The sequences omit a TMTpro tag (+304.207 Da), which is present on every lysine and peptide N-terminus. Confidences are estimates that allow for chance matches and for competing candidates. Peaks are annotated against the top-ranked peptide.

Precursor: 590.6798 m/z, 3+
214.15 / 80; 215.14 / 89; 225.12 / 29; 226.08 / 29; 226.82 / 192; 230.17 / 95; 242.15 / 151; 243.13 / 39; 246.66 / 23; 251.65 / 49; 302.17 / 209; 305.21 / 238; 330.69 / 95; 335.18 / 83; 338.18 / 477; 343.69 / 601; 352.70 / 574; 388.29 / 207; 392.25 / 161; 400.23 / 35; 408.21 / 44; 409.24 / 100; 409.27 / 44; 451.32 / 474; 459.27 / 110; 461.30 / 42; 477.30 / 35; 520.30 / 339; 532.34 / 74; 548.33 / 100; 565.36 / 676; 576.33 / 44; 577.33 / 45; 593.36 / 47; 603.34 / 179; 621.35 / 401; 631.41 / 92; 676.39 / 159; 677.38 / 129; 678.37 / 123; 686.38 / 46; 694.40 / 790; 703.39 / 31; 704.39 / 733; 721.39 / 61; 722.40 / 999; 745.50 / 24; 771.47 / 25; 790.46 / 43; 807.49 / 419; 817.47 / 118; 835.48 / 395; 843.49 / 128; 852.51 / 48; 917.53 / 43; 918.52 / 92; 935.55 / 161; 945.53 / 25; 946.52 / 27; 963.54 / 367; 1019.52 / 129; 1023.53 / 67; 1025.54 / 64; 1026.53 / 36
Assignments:
m/z 451.32: y1
m/z 565.36: y2
m/z 694.40: y3
m/z 807.49: y4
m/z 935.55: y5
m/z 392.25: b1
m/z 520.30: b2
m/z 621.35: b3
m/z 722.40: b4
m/z 835.48: b5
m/z 963.54: b6
m/z 548.33: y2-NH3
m/z 676.39: y3-H2O
m/z 677.38: y3-NH3
m/z 790.46: y4-NH3
m/z 917.53: y5-H2O
m/z 918.52: y5-NH3
m/z 459.27: y5-H2O(2+)
m/z 603.34: b3-H2O
m/z 704.39: b4-H2O
m/z 817.47: b5-H2O
m/z 945.53: b6-H2O
m/z 946.52: b6-NH3
m/z 593.36: a3
m/z 214.15: internal-IQ-CO
m/z 215.14: internal-TI
m/z 225.12: internal-IE-H2O
m/z 242.15: internal-IQ
m/z 243.13: internal-IE
m/z 305.21: cleaved tag
Shortlist:
1. SQTTIQIENK, 0.99
Monoisotopic mass: 1769.0180 Da
Matched intensity: 66%
Protein's organism: Bdellovibrio bacteriovorus
Stretches of unproven order: none

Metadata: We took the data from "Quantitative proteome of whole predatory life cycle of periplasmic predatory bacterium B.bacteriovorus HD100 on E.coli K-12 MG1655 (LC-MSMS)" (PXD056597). In terms of species, the sample is from Bdellovibrio bacteriovorus HD100. The digesting enzyme was trypsin. Spectra from Orbitrap Fusion Lumos.